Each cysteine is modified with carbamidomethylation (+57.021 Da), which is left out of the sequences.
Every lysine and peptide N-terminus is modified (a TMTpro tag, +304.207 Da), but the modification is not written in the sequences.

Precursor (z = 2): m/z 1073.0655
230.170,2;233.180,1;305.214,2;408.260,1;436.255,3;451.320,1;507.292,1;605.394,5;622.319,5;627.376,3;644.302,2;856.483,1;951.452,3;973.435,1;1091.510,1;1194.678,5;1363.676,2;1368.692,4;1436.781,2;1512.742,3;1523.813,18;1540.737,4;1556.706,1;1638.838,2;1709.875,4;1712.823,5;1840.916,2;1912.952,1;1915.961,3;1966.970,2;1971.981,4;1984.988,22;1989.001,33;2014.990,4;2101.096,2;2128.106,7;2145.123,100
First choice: no peptide assigned

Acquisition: Source species: Rattus norvegicus. The sample: material: hippocampus; time: young adult (8 weeks old at start); tmt mix: ethanol gavage and water gavage rats; fraction: 2. Digestion was done with trypsin. Tandem mass spectra were obtained on Q Exactive HF.